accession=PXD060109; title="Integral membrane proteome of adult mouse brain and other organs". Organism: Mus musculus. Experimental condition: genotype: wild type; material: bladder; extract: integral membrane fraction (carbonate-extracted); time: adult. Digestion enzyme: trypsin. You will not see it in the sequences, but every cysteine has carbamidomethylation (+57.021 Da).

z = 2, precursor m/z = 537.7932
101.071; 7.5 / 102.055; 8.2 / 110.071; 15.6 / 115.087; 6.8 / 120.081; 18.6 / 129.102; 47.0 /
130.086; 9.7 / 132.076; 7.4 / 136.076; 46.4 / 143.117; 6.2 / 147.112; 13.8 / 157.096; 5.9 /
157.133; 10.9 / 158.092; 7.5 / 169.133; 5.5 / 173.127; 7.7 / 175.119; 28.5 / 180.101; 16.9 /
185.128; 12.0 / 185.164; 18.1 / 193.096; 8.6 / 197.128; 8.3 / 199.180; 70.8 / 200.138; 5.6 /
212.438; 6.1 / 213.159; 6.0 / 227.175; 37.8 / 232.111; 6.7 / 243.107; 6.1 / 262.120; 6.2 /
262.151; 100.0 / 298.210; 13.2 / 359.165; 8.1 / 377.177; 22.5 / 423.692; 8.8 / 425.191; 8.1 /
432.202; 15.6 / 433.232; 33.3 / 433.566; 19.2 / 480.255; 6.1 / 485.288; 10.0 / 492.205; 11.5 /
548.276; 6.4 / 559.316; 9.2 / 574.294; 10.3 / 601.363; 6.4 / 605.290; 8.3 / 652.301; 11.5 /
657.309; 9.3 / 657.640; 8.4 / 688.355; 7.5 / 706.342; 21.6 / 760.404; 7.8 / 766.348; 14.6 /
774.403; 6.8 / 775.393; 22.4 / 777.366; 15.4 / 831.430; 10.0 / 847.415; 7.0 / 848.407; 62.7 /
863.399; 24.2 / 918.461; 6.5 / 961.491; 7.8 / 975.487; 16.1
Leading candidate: ILAATIDN[Deamidated]SR (prob. 99%)
PTMs: deamidation on N8
Formula: C45H79N13O17
Precursor mass error: +0.1 ppm
Explained intensity: 43%
Precursor neutral mass: 1073.572 Da
Order not shown by the fragments: none
Assignments:
mz,ion
175.12,y1
262.15,y2
377.18,y3
492.21,y4
605.29,y5
706.34,y6
777.37,y7
848.41,y8
961.49,y9
227.18,b2
298.21,b3
158.09,y1-NH3
359.17,y3-H2O
199.18,a2
157.13,int. LA-CO
185.13,int. LA